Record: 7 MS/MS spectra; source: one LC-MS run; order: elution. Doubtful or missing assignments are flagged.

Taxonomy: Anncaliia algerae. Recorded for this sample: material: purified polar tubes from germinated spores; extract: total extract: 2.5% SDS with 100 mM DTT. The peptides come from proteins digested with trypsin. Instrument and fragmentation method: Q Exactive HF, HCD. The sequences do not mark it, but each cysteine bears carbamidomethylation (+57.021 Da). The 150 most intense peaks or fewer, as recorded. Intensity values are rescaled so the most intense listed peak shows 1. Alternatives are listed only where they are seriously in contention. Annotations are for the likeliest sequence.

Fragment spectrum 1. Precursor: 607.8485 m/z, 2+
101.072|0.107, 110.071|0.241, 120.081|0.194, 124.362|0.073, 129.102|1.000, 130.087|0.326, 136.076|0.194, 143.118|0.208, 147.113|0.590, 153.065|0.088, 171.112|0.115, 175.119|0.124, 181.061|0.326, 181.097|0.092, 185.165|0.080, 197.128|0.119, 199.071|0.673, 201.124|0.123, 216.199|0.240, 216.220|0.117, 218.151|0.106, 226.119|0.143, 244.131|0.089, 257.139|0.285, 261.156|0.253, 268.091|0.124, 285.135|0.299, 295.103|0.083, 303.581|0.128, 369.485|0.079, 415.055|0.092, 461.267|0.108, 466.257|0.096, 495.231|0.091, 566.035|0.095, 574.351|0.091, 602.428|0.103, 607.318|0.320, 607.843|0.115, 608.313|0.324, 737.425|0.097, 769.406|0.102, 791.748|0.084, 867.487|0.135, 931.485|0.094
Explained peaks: 147.113 y1 | 261.156 y2 | 574.351 y5 | 737.425 y6 | 931.485 y8 | 466.257 y8^2 | 171.112 b2 | 129.102 y1-H2O | 130.087 y1-NH3 | 244.131 y2-NH3 | 143.118 a2 | 110.071 immonium H | 136.076 immonium Y
Call: GIIGHYTLVNK, 0.99
PTMs: none | Molecular formula: C56H91N15O15 | Monoisotopic mass: 1213.6819 Da | Precursor error: +0.4 ppm | Bond coverage: 6 of 10 | From protein: Uncharacterized protein (H312_01427, A0A059F1T9) | Observed mass: 1213.682 Da

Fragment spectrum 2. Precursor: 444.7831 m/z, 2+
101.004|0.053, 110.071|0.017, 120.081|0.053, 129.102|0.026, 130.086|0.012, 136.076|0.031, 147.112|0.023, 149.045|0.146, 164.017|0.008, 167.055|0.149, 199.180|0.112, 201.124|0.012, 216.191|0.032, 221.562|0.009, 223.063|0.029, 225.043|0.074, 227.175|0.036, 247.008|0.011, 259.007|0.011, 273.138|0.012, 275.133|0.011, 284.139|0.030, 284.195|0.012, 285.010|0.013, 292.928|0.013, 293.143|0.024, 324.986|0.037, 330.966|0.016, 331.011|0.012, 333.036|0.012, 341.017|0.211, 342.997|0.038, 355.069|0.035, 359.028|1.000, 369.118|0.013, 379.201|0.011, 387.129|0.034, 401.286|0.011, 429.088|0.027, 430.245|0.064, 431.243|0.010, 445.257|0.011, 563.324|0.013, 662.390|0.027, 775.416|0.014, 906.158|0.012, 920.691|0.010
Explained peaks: 147.112 y1 | 379.201 y3 | 563.324 y5 | 662.390 y6 | 227.175 b2 | 129.102 y1-H2O | 130.086 y1-NH3 | 199.180 a2
Call: LLVAIMTK, 0.90
PTMs: none | Molecular formula: C41H77N9O10S | Monoisotopic mass: 887.5514 Da | Precursor error: +0.3 ppm | Bond coverage: 4 of 7 | From protein: Uncharacterized protein (H312_01184, A0A059F349) | Observed mass: 887.552 Da

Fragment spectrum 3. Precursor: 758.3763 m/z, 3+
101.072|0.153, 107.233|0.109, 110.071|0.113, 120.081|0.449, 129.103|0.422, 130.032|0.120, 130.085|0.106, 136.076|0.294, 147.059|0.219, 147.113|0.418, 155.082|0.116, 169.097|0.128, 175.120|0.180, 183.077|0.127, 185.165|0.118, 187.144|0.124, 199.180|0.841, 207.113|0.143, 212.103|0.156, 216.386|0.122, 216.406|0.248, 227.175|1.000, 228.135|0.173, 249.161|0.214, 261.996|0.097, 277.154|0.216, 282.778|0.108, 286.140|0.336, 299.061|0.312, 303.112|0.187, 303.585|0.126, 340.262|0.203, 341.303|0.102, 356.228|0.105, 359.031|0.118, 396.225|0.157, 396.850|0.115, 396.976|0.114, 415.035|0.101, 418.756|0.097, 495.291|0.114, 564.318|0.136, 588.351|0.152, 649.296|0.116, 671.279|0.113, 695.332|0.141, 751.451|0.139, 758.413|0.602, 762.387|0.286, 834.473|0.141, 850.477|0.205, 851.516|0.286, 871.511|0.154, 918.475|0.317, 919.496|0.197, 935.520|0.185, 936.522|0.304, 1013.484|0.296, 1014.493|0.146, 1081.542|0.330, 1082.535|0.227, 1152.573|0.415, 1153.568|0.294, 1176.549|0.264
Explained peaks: 175.120 y1 | 649.296 y5 | 762.387 y6 | 918.475 y8 | 1081.542 y9 | 1152.573 y10 | 286.140 b3 | 110.071 immonium H | 120.081 immonium F | 136.076 immonium Y | 1153.568 y10 13C
Call: GDLFSVGSGSTIAYGVLSSHYR, 0.90
PTMs: none | Molecular formula: C101H153N27O33 | Monoisotopic mass: 2272.1124 Da | Precursor error: -2.3 ppm | Bond coverage: 7 of 21 | From protein: Proteasome subunit beta (H312_01437, A0A059F1U6) | Observed mass: 2272.107 Da

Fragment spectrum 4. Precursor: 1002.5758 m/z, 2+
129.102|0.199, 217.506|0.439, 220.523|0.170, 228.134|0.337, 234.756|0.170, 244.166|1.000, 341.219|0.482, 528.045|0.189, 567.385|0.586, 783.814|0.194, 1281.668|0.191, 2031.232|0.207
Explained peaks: 244.166 y2 | 567.385 y5 | 228.134 b2 | 341.219 b3 | 129.102 y1-H2O
Call: NLLIQNEGSIQNIPIIPK, 0.60
Observed mass: 2003.137 Da

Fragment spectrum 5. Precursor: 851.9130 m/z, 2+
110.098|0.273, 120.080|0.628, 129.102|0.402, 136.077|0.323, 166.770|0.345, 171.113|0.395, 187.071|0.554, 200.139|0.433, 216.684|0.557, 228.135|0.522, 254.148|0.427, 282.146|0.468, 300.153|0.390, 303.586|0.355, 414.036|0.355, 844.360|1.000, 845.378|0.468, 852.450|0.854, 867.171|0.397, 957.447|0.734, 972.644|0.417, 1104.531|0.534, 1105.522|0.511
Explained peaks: 844.360 y8 | 957.447 y9 | 1104.531 y10 | 187.071 b2 | 300.153 b3 | 129.102 y1-H2O | 282.146 b3-H2O | 171.113 internal GL | 120.080 immonium F
Call: EGLEGLFISSSDSFSK, 0.90
PTMs: none | Molecular formula: C75H115N17O28 | Monoisotopic mass: 1701.8097 Da | Precursor error: +1.0 ppm | Bond coverage: 5 of 15 | From protein: Uncharacterized protein (H312_01618, A0A059F100) | Observed mass: 1701.811 Da

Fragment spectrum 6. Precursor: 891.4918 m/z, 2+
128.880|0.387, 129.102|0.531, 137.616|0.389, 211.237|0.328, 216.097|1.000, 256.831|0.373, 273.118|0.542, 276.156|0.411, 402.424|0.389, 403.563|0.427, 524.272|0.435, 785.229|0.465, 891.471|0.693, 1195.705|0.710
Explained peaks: 276.156 y2 | 1195.705 y10 | 216.097 b2 | 273.118 b3 | 129.102 y1-H2O
Call: NTGLSNPLNLIQQLEK, 0.90
PTMs: none | Molecular formula: C77H132N22O26 | Monoisotopic mass: 1780.9683 Da | Precursor error: +0.4 ppm | Bond coverage: 4 of 15 | From protein: T-complex protein 1 subunit gamma (H312_01014, A0A059F3Q1) | Observed mass: 1780.969 Da

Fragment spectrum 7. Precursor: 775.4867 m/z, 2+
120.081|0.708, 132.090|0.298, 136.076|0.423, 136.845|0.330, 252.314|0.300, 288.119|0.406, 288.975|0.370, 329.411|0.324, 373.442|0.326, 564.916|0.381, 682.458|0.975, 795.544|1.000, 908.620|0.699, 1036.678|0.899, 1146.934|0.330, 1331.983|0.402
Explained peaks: 682.458 y6 | 795.544 y7 | 908.620 y8 | 1036.678 y9 | 288.119 internal SEA
Call: LSEALQIIPIILAR, 0.90
PTMs: none | Molecular formula: C72H128N18O19 | Monoisotopic mass: 1548.9603 Da | Precursor error: -0.9 ppm | Bond coverage: 4 of 13 | From protein: T-complex protein 1 subunit gamma (H312_01014, A0A059F3Q1) | Observed mass: 1548.959 Da